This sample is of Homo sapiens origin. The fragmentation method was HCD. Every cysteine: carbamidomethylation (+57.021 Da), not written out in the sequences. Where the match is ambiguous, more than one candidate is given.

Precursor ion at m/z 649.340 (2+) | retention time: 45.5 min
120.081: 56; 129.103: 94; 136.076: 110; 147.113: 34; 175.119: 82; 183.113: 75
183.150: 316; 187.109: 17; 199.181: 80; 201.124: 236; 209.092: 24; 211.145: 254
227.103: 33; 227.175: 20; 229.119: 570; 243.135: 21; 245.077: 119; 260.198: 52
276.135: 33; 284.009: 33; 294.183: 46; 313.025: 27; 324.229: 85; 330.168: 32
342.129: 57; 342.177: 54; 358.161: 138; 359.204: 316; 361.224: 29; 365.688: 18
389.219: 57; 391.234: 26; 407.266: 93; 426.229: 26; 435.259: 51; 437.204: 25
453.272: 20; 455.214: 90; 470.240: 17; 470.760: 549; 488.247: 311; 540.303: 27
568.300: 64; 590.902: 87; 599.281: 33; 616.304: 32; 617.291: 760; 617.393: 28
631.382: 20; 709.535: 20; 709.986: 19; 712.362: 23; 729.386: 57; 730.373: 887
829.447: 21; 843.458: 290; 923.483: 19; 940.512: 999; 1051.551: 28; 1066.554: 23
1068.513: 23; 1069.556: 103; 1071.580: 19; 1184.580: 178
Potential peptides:
#1 IDEPIIEEPSR 0.99
Intensity explained: 85% | Bonds covered: 9 of 10 | From protein: Double-strand-break repair protein rad21 homolog (RAD21, O60216) | Protein's organism: Homo sapiens | Neutral mass: 1296.665 Da
Fragment matches: 940.512 is y8 | 730.373 is y6 | 617.291 is y5 | 229.119 is b2 | 470.760 is y8++ | 359.204 is y3 | 183.150 is int(PI-CO) | 488.247 is y4 | 843.458 is y7 | 211.145 is int(PI) | 201.124 is a2 | 1184.580 is y10 | 358.161 is b3 | 245.077 is int(DE) | 1069.556 is y9 | 455.214 is b4 | 324.229 is int(PII) | 175.119 is y1 | 199.181 is int(II-CO) | 568.300 is b5 | 342.129 is int(DEP) | 342.177 is y3-NH3 | 227.103 is int(EP) | 599.281 is y5-H2O | 330.168 is a3 | 1051.551 is y9-H2O | 540.303 is a5 | 437.204 is b4-H2O | 209.092 is int(EP-H2O) | 712.362 is y6-H2O | 243.135 is int(IE) | 227.175 is int(II) | 453.272 is int(EPII) | 923.483 is y8-NH3 | 365.688 is y6++ | 470.240 is y4-H2O